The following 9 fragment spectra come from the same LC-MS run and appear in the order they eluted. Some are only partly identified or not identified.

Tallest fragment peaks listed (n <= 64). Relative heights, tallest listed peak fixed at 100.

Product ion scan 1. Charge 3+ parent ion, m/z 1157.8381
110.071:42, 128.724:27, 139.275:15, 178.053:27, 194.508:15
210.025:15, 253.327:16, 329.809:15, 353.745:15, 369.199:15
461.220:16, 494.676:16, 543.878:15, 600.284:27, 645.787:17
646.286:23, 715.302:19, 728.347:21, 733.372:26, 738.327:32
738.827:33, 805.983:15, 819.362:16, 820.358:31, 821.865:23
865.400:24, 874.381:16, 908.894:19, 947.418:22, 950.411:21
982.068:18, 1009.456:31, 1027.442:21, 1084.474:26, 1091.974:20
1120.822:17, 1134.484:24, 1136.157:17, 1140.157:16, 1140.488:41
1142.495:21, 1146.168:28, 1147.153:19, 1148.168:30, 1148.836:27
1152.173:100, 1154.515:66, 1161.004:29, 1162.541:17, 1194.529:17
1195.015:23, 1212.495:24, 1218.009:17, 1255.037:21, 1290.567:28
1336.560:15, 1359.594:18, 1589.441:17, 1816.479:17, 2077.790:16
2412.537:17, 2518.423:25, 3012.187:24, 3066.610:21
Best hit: SGQSSRSEQHGSSSGLSSSYGQHGSGSHQSSGHGR [0.90]
Calculated monoisotopic mass: 3470.4928 Da
Share of listed intensity explained: 28%
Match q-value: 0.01
Organism: Homo sapiens
Neutral mass: 3470.492 Da
What each peak is: 110.071: imm. H, 369.199: y3, 600.284: y6, 645.787: y13^2, 646.286: y13^2 iso1, 728.347: y7, 738.327: y15^2, 738.827: y15^2 iso1, 819.362: b8, 865.400: y8, 908.894: b19-NH3^2, 947.418: b9, 950.411: y19^2, 1009.456: y10, 1027.442: b21^2, 1084.474: b10, 1290.567: y13

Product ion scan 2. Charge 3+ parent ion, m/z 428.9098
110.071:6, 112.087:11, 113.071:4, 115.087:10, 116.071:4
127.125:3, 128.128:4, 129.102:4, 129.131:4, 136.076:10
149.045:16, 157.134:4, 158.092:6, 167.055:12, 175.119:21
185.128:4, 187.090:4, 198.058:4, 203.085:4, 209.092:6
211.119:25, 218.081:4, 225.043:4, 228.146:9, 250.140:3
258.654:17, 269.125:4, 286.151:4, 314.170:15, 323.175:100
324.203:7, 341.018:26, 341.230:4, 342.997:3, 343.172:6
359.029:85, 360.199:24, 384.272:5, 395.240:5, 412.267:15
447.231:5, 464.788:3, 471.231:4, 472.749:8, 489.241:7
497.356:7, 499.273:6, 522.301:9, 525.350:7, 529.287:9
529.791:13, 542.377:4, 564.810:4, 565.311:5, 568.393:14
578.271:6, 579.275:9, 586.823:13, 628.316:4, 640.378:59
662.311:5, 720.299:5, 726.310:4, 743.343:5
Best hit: ARIALDERGQR [0.99]
Calculated monoisotopic mass: 1283.7058 Da
Share of listed intensity explained: 54%
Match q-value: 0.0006
Organism: Mus musculus
Neutral mass: 1283.708 Da
What each peak is: 112.087: imm. R-NH3, 157.134: int IA-CO, 158.092: y1-NH3, 175.119: y1, 185.128: int IA, 211.119: b2-NH3, 228.146: b2, 250.140: y4-NH3^2, 258.654: y4^2, 286.151: y2-NH3, 314.170: y5-H2O^2, 323.175: y5^2, 324.203: b3-NH3, 341.230: b3, 343.172: y3-NH3, 360.199: y3, 384.272: a4, 395.240: b4-NH3, 412.267: b4, 471.231: int ERGQ, 472.749: y8^2, 497.356: a5, 499.273: y4-NH3, 525.350: b5, 529.287: y9^2, 628.316: y5-NH3, 640.378: b6, 743.343: y6-NH3

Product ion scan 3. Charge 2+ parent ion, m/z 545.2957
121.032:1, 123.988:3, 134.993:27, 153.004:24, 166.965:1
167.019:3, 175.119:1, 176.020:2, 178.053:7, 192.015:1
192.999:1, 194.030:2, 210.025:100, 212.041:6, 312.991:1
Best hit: EVC(cam)TVVARR [0.60]; alternatively another sequence or form [0.40]
Neutral mass: 1088.577 Da
What each peak is: 175.119: y1

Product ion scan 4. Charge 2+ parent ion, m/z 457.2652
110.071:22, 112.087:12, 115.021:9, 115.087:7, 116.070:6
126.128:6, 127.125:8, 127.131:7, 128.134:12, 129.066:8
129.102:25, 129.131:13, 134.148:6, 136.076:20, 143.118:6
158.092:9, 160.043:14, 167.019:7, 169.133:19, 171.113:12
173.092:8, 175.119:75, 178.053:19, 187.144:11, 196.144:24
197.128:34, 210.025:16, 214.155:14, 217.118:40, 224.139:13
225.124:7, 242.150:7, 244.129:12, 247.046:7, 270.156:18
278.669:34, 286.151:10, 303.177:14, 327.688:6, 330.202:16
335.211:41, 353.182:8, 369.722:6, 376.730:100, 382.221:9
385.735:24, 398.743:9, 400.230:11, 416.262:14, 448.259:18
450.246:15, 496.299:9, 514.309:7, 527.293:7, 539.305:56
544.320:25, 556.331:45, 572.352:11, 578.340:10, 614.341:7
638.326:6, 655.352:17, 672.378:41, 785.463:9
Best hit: QLQQLQR [0.99]
Calculated monoisotopic mass: 912.5141 Da
Share of listed intensity explained: 27%
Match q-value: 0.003
Organism: Mus musculus
Neutral mass: 912.516 Da
What each peak is: 112.087: imm. R-NH3, 158.092: y1-NH3, 175.119: y1, 214.155: a2, 224.139: b2-H2O, 225.124: b2-NH3, 242.150: b2, 286.151: y2-NH3, 303.177: y2, 353.182: b3-NH3, 416.262: y3, 448.259: precursor-H2O^2, 527.293: y4-NH3, 544.320: y4, 655.352: y5-NH3, 672.378: y5, 785.463: y6

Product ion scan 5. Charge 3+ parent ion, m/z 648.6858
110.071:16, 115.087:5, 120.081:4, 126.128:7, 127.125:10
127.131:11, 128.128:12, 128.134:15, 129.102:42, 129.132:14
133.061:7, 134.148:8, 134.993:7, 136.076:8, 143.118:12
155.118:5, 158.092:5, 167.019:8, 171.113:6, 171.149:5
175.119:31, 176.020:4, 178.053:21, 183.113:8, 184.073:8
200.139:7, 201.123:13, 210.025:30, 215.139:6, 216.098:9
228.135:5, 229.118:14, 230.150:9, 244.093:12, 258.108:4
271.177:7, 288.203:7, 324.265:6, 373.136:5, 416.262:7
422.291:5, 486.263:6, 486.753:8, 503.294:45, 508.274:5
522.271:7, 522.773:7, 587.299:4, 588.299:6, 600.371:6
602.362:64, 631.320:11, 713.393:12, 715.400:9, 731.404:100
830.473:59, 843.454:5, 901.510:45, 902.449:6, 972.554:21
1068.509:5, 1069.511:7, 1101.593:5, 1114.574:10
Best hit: TKKEIDQEAAVEVSQLR [0.98]
Calculated monoisotopic mass: 1943.0324 Da
Share of listed intensity explained: 61%
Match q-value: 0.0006
Organism: Mus musculus
Neutral mass: 1943.036 Da
What each peak is: 158.092: y1-NH3, 171.113: b3-NH3^2, 175.119: y1, 201.123: int ID-CO, 216.098: int SQ, 229.118: int ID, 230.150: b2, 244.093: int DQ, 258.108: int QE, 271.177: y2-NH3, 288.203: y2, 373.136: int DQE, 416.262: y3, 486.263: y4-NH3, 486.753: b8^2, 503.294: y4, 522.271: b9^2, 522.773: b9^2 iso1, 600.371: b5, 602.362: y5, 713.393: y6-H2O, 715.400: b6, 731.404: y6, 830.473: y7, 843.454: b7, 901.510: y8, 972.554: y9, 1101.593: y10, 1114.574: b10

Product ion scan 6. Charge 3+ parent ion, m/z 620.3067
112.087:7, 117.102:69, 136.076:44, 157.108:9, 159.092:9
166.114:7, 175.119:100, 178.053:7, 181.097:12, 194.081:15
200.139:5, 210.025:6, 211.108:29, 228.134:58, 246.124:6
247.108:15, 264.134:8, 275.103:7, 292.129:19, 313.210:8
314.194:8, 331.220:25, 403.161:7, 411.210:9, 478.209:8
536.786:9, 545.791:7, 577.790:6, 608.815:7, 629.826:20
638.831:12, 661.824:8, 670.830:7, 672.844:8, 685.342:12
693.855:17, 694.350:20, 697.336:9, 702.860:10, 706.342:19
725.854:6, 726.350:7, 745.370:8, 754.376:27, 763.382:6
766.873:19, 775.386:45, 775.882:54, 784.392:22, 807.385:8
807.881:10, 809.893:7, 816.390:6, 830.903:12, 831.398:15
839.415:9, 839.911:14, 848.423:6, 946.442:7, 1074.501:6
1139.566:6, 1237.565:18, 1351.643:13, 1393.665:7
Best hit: VQYQWYLM(ox)ERDRR [0.90]
Calculated monoisotopic mass: 1857.8944 Da
Share of listed intensity explained: 41%
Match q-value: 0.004
Organism: Mus musculus
Neutral mass: 1857.898 Da
What each peak is: 112.087: imm. R-NH3, 136.076: imm. Y, 157.108: y1-H2O, 159.092: imm. W, 166.114: y2^2, 175.119: y1, 200.139: a2, 211.108: b2-NH3, 228.134: b2, 313.210: y2-H2O, 314.194: y2-NH3, 331.220: y2, 478.209: int YQW, 545.791: y8-CH4SO^2, 577.790: y8^2, 638.831: y9-CH4SO^2, 661.824: y9-H2O^2, 670.830: y9^2, 725.854: y10-H2O^2, 726.350: y10-NH3^2, 784.392: y11-CH4SO^2, 807.385: y11-H2O^2, 807.881: y11-NH3^2, 816.390: y11^2

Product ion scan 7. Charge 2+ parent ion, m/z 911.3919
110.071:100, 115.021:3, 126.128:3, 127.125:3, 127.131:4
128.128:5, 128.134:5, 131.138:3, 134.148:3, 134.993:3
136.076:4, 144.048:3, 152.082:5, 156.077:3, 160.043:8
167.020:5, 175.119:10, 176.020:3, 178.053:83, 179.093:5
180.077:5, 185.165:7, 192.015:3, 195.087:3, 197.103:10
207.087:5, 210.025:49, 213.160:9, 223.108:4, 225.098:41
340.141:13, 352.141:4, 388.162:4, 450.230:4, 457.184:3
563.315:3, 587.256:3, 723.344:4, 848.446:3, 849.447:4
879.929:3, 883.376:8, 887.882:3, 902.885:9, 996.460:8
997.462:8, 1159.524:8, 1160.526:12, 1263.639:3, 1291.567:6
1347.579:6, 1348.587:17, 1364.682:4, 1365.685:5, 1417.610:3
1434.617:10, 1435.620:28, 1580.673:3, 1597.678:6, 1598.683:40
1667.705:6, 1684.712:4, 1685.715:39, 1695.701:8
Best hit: HSYSGMYLC(cam)C(cam)LSTSR [0.99]
Calculated monoisotopic mass: 1820.7644 Da
Share of listed intensity explained: 35%
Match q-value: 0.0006
Organism: Mus musculus
Neutral mass: 1820.769 Da
What each peak is: 110.071: imm. H, 136.076: imm. Y, 175.119: y1, 197.103: a2, 207.087: b2-H2O, 225.098: b2, 388.162: b3, 450.230: y4, 457.184: b4-H2O, 563.315: y5, 723.344: y6, 883.376: y7, 996.460: y8, 997.462: y8 iso1, 1159.524: y9, 1347.579: y11, 1434.617: y12, 1597.678: y13, 1684.712: y14

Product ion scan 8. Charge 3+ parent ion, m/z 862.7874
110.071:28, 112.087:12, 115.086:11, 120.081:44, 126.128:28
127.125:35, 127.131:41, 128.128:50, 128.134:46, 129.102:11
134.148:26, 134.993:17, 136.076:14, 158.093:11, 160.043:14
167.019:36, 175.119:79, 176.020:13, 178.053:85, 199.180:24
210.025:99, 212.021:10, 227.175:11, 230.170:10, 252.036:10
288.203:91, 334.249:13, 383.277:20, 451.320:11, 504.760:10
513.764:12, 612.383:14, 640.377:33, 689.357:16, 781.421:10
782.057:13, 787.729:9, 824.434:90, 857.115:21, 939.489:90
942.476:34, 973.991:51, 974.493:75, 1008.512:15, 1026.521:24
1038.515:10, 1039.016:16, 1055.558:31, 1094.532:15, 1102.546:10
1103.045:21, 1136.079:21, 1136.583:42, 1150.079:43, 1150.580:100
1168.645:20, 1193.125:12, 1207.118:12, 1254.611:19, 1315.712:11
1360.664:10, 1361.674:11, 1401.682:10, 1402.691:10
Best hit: IIRQEPSDSPMFIINRNTGEIR [0.99]
Calculated monoisotopic mass: 2585.3384 Da
Share of listed intensity explained: 59%
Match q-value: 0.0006
Organism: Homo sapiens
Neutral mass: 2585.340 Da
What each peak is: 112.087: imm. R-NH3, 120.081: imm. F, 158.093: y1-NH3, 175.119: y1, 199.180: a2, 227.175: b2, 288.203: y2, 383.277: b3, 504.760: b9-H2O^2, 513.764: b9^2, 612.383: a5, 640.377: b5, 689.357: y6, 824.434: y14^2, 857.115: precursor-NH3^3, 939.489: b8, 942.476: y8-NH3, 973.991: y17^2, 974.493: y17^2 iso1, 1008.512: b9-H2O, 1026.521: b9, 1038.515: y18^2, 1039.016: y18^2 iso1, 1055.558: y9-NH3, 1102.546: y19^2, 1103.045: y19^2 iso1, 1150.079: b20^2, 1150.580: b20^2 iso1, 1168.645: y10-NH3, 1254.611: b11, 1315.712: y11-NH3, 1401.682: b12, 1402.691: b12 iso1

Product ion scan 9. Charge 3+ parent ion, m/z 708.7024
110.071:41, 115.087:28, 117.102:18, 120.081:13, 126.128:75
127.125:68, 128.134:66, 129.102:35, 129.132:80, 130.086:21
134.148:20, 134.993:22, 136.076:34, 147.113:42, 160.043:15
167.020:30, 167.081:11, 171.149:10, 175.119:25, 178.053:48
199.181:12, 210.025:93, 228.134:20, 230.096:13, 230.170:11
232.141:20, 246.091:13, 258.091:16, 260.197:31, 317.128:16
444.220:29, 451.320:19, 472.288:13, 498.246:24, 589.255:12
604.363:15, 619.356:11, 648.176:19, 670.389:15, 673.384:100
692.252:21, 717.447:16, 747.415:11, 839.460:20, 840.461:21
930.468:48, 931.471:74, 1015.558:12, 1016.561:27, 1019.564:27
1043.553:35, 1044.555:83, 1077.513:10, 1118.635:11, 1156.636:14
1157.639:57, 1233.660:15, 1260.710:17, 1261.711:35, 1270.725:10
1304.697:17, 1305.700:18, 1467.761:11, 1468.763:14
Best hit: VQNMALYADVSGKQFPVTR [0.90]
Calculated monoisotopic mass: 2123.0834 Da
Share of listed intensity explained: 13%
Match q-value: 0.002
Organism: Mus musculus
Neutral mass: 2123.085 Da
What each peak is: 120.081: imm. F, 136.076: imm. Y, 175.119: y1, 228.134: b2, 472.288: y4, 619.356: y5, 747.415: y6, 1019.564: y9, 1118.635: y10, 1233.660: y11, 1304.697: y12, 1305.700: y12 iso1, 1467.761: y13, 1468.763: y13 iso1

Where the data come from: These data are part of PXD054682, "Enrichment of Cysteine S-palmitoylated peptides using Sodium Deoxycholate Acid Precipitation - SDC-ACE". The study covers Acyrthosiphon pisum and Mus musculus. Digestion: trypsin. Fragmentation was done with HCD.